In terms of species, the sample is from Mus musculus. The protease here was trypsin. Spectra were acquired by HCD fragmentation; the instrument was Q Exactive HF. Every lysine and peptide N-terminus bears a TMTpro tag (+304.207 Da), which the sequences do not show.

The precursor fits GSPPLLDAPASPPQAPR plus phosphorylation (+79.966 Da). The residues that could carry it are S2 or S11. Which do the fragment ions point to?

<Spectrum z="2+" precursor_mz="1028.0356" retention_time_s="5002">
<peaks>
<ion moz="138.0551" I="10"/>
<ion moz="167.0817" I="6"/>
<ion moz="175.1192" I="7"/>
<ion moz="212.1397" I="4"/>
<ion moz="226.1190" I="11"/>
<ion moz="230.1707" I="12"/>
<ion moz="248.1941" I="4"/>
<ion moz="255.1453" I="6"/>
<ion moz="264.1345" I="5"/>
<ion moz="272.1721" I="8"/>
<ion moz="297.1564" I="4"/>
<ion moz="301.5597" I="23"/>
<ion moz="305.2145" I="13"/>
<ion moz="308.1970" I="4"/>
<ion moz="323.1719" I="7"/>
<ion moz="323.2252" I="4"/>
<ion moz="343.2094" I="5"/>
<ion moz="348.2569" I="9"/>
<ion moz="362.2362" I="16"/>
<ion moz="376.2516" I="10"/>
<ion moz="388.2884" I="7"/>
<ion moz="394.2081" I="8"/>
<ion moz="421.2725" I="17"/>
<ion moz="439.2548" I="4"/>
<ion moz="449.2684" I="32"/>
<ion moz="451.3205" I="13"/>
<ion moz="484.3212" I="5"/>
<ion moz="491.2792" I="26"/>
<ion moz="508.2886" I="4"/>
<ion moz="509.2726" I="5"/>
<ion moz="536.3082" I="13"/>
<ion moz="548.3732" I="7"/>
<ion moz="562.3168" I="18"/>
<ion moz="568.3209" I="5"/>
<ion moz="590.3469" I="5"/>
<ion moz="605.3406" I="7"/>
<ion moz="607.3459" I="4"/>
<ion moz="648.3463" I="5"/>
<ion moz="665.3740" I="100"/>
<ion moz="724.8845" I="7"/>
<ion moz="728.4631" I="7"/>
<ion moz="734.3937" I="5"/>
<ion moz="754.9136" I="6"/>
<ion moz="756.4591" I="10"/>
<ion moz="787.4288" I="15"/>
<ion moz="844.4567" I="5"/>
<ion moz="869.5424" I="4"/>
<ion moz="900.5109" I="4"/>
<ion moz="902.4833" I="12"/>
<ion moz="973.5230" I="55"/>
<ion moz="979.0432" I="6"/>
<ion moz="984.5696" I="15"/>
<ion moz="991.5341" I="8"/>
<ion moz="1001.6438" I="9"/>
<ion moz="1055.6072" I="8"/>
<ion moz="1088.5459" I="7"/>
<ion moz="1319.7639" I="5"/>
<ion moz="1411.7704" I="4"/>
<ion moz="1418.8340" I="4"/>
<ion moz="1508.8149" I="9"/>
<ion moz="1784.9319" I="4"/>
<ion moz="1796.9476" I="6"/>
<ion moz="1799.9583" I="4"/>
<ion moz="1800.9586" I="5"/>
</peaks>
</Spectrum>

Take b2 at 449.2684, b5 at 756.4591 and b7 at 984.5696: this evidence fits S11 and not S2. The site turns out to be S11: GSPPLLDAPAS(ph)PPQAPR.

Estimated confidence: firm
Marked peaks:
- 175.1192: y1
- 226.1190: internal PQ
- 255.1453: y2-NH3
- 272.1721: y2
- 297.1564: internal PQA
- 305.2145: intact tag
- 308.1970: internal PPL
- 323.1719: internal PPQ
- 343.2094: y3
- 362.2362: b1
- 394.2081: internal PPQA
- 421.2725: a2
- 439.2548: internal PLLD
- 449.2684: b2
- 536.3082: internal PPLLD
- 568.3209: y5
- 607.3459: internal PPLLDA
- 648.3463: y6-NH3
- 665.3740: y6
- 728.4631: a5
- 734.3937: y7-H3PO4
- 754.9136: y15-H3PO4^2
- 756.4591: b5
- 869.5424: b6
- 902.4833: y9-H3PO4
- 973.5230: y10-H3PO4
- 979.0432: p-H3PO4^2
- 984.5696: b7
- 1055.6072: b8
- 1088.5459: y11-H3PO4
- 1411.7704: y14-H3PO4
- 1508.8149: y15-H3PO4